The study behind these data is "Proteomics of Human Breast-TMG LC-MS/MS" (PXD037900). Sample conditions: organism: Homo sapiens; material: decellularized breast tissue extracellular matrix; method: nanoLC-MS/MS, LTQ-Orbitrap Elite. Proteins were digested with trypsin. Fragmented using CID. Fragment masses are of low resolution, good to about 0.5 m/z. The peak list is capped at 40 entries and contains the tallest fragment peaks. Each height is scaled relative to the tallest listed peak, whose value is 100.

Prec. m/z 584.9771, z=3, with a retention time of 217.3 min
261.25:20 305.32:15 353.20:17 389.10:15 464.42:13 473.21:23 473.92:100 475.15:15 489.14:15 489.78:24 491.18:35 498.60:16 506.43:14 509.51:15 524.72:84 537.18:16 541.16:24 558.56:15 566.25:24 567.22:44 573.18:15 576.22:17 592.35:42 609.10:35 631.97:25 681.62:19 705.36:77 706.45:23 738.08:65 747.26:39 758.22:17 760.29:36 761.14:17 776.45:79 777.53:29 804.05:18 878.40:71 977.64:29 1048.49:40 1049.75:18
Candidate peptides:
#1 IFLYPEDVALTWASK [very strong]
Mods: none
Chemical formula: C85H125N17O23
Calculated monoisotopic mass: 1751.9134 Da
Mass error: -2.3 ppm
Explained intensity: 62%
Bonds covered: 10 of 14
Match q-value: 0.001
Precursor neutral mass: 1751.909 Da
Residues whose order the peaks leave open: I1-F2, L3-Y4, P5-D7
Annotation: 305.32 (y3), 491.18 (y4), 592.35 (y5), 705.36 (y6), 353.20 (y6^2), 776.45 (y7), 389.10 (y7^2), 609.10 (y11^2), 747.26 (y13^2), 261.25 (b2), 537.18 (b4), 878.40 (b7), 977.64 (b8), 489.14 (b8^2), 1048.49 (b9), 524.72 (b9^2), 631.97 (b11^2), 760.29 (b13^2), 804.05 (b14^2), 473.21 (y4-H2O), 706.45 (y6 isotope), 777.53 (y7 isotope)